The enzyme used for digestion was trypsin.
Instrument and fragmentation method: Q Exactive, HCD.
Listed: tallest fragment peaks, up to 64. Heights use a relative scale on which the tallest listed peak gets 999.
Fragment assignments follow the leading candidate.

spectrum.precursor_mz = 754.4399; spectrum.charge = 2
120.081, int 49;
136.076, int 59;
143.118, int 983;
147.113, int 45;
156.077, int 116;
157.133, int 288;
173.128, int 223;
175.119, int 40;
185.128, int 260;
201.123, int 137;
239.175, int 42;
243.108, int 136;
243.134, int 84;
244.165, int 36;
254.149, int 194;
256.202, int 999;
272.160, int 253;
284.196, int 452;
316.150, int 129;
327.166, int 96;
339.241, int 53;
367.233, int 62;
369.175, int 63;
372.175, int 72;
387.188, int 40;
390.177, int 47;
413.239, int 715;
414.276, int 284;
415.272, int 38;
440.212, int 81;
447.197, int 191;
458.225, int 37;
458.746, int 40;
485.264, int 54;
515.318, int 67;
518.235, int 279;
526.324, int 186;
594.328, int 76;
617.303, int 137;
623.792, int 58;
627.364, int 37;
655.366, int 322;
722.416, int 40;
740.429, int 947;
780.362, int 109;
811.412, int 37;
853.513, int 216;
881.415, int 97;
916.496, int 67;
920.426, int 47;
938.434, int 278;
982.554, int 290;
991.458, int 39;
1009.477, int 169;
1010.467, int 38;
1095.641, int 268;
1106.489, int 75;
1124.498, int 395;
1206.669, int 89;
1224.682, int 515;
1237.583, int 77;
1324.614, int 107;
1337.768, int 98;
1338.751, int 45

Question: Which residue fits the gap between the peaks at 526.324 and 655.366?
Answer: Difference 129.042, in line with glutamate (E) (residue mass 129.043).

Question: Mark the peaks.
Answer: y1 147.113; y5 515.318; y7 740.429; y8 853.513; y9 982.554; y10 1095.641; y11 1224.682; y12 1337.768; b2 284.196; b3 413.239; b4 526.324; b5 655.366; y7-H2O 722.416; y11-H2O 1206.669; a1 143.118; a2 256.202; internal LE 243.134; internal PQT 327.166; internal EIE 372.175; internal PQTPAV 594.328

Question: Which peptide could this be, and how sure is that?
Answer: (+57.02)-ILEIEIPQTPAVK (prob. 85%)

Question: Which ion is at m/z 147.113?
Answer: The signal at m/z 147.113 is annotated y1: the last residue (K), charge 1+.